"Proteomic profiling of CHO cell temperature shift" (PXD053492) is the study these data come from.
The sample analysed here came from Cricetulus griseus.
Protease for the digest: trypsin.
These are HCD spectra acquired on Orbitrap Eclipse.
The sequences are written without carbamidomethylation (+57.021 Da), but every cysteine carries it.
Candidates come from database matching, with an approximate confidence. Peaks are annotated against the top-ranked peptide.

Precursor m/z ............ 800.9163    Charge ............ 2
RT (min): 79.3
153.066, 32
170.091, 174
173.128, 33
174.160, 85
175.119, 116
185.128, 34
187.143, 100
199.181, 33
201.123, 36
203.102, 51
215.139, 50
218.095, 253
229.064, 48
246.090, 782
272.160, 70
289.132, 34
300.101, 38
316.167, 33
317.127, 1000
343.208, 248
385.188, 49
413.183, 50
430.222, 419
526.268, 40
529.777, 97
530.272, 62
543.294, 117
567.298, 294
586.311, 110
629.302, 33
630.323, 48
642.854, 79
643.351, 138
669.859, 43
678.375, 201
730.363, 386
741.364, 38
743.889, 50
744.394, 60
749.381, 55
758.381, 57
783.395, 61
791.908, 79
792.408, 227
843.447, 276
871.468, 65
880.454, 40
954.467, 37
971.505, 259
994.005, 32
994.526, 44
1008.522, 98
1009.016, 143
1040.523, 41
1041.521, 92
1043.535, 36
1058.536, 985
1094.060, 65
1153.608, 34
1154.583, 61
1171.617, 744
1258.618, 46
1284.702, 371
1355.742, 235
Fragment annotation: 175.119 = y1+, 343.208 = y3+, 567.298 = y5+, 730.363 = y6+, 843.447 = y7+, 971.505 = y8+, 1058.536 = y9+, 529.777 = y9++, 1171.617 = y10+, 1284.702 = y11+, 642.854 = y11++, 1355.742 = y12+, 678.375 = y12++, 743.889 = y13++, 246.090 = b2+, 317.127 = b3+, 543.294 = b5+, 630.323 = b6+, 758.381 = b7+, 871.468 = b8+, 1258.618 = b11+, 1040.523 = y9-H2O+, 1153.608 = y10-H2O+, 669.859 = y12-NH3++, 229.064 = b2-NH3+, 300.101 = b3-NH3+, 413.183 = b4-NH3+, 526.268 = b5-NH3+, 741.364 = b7-NH3+, 218.095 = a2+, 289.132 = a3+, 791.908 = prec-H2O++, 792.408 = prec-NH3++, 173.128 = LS-CO internal, 185.128 = AL internal, 201.123 = LS internal, 316.167 = MAL internal, 744.394 = y13++ M+1
Candidate: NMALLSQLYHSPAR (confident)
Molecular formula: C70H113N21O20S | Calculated monoisotopic mass: 1599.8191 Da | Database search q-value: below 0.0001 | Neutral mass: 1599.818 Da | Order taken from the database: H10-S11, P12-A13